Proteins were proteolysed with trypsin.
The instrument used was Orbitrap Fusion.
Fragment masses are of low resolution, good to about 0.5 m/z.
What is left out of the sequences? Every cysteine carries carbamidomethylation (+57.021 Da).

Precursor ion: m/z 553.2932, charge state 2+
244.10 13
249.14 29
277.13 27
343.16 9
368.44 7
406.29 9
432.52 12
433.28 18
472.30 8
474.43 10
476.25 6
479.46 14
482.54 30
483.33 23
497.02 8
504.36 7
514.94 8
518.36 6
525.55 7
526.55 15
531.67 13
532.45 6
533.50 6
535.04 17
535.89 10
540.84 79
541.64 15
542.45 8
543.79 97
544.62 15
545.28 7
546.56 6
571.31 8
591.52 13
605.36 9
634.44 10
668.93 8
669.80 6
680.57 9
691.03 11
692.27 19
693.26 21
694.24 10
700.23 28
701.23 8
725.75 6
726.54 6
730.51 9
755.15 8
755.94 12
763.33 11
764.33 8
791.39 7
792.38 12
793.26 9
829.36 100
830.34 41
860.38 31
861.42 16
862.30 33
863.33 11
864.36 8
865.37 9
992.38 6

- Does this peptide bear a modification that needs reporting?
  Modifications to report: none.

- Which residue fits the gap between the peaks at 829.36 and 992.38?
  Taking the difference yields 163.02, in agreement with tyrosine (Y), residue mass 163.06.

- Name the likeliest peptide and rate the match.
  LYEEVEVPK, very strong, 99%

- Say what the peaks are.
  {"y_2": 244.10, "y_3": 343.16, "y_4": 472.30, "y_5": 571.31, "y_6": 700.23, "y_7": 829.36, "y_8": 992.38, "b_2": 277.13, "b_4": 535.04, "b_6": 763.33, "b_7": 862.30, "a_2": 249.14, "y_6 M+1": 701.23, "y_7 M+1": 830.34, "b_7 M+1": 863.33}

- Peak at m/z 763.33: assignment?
  m/z 763.33, ion b_6, the first 6 residues (LYEEVE), charge 1+.

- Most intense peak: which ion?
  m/z: 829.36 | Ion: y_7 | Description: the last 7 residues (EEVEVPK), charge 1+

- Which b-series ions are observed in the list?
  b2, b4, b6 and b7.